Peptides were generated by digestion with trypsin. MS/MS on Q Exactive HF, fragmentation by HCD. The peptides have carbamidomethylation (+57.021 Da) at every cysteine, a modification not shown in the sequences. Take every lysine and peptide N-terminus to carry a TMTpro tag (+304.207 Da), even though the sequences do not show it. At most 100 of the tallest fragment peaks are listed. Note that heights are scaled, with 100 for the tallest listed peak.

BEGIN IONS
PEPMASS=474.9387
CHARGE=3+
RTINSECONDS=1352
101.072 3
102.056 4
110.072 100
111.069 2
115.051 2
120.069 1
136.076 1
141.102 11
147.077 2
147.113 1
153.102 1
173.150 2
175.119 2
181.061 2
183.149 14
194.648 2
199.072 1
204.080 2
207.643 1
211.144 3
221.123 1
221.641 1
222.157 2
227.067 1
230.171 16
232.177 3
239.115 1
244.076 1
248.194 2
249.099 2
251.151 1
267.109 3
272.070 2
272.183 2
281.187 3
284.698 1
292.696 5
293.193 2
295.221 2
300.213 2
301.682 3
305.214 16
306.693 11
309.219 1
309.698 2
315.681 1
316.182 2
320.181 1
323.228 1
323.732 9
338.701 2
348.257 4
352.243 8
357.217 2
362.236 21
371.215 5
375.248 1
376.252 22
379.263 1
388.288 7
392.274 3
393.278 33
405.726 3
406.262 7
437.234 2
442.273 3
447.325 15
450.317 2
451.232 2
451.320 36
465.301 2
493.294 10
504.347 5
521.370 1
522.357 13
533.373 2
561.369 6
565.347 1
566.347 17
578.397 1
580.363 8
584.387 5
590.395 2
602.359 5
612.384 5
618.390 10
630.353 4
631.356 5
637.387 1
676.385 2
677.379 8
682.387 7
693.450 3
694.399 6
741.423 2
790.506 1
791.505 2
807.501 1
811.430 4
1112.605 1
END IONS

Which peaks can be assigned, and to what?
451.320 → y1 +K
522.357 → y2 +A
682.387 → y3 +C
811.430 → y4 +E
362.236 → b1 +G
612.384 → b3 +LH
306.693 → b3^2
741.423 → b4 +E
371.215 → b4^2
451.232 → b5^2 +C
504.347 → y2-H2O
447.325 → a2
584.387 → a3
102.056 → E immonium
110.072 → H immonium
305.214 → whole tag

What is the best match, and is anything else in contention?
1. GLHECAK | 98%

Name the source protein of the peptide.
Small ribosomal subunit protein eS12z (RPS12A, Q9S9P1), residues 47 to 53; it is shared, with other genes numbering 1.